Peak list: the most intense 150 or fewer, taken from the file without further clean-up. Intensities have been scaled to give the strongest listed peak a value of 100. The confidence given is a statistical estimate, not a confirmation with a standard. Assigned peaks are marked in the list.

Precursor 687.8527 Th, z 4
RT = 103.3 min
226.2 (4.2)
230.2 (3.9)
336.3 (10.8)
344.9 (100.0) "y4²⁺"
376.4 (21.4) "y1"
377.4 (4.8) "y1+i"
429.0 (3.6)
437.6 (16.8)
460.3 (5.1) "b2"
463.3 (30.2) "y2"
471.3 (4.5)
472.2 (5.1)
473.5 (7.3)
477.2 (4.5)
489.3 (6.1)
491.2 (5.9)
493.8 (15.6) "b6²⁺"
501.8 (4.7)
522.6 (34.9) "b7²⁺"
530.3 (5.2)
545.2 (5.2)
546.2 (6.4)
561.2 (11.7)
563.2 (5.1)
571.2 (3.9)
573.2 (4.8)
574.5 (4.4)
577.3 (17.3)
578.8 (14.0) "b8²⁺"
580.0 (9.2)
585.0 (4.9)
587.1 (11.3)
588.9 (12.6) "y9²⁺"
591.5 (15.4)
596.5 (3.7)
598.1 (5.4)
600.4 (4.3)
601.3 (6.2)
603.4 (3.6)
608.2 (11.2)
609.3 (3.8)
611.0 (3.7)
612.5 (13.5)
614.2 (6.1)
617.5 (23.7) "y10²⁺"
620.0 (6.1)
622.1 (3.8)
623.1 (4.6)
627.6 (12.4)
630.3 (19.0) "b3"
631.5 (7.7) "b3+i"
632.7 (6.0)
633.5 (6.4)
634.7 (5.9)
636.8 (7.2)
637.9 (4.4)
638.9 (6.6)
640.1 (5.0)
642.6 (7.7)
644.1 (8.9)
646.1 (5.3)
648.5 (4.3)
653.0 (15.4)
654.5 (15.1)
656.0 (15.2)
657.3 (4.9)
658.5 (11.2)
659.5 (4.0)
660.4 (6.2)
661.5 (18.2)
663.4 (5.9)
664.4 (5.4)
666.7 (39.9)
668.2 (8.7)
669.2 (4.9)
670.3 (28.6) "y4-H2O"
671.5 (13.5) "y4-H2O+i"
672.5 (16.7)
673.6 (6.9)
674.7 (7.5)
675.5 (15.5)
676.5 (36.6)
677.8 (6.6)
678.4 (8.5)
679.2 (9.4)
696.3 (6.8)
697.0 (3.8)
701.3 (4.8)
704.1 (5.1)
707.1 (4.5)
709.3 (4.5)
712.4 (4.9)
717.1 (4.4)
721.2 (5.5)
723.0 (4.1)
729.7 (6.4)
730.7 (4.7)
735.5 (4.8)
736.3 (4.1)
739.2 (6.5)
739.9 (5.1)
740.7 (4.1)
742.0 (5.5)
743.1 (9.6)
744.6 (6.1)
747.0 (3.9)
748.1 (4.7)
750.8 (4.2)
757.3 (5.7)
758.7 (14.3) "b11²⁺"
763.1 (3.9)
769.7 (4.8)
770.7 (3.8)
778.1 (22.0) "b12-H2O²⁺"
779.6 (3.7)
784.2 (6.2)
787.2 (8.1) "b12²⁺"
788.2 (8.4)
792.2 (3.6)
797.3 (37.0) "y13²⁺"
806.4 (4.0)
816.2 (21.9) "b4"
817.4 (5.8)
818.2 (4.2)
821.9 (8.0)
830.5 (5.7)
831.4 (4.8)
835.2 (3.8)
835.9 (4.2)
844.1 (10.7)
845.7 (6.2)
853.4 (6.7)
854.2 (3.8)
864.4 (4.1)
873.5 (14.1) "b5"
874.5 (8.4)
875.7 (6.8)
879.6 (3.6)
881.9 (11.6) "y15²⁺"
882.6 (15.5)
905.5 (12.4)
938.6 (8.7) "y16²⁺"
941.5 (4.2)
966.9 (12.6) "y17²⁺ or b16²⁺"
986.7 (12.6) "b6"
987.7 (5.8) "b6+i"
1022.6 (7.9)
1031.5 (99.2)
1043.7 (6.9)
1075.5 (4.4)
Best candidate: [TMT6plex]-MVK[Acetyl]WGLGLDDEGSSQGEPQSK[TMT6plex], 99%
Formula: C113[13C]8H192N28[15N]2O40S | Calculated mass: 2747.3842 Da | Matched intensity: 33% | Bonds covered: 12 of 20 | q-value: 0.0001 | Protein's organism: Homo sapiens | Neutral mass: 2747.382 Da

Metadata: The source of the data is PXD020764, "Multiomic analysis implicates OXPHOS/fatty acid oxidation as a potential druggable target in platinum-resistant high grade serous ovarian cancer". Source organism: Homo sapiens. Conditions of this sample: material: cells; health: high grade serous ovarian cancer; extract: acetyl-lysine peptide enrichment (acetylome); multiplexed conditions: cell line pairs (platinum-sensitive and resistant), carboplatin 8 h, 24 h or vehicle, plus bridge channel. Protease for the digest: trypsin. MS2 spectra: CID, acquired on Orbitrap Fusion. The fragment scans are low resolution (about ±0.5 m/z).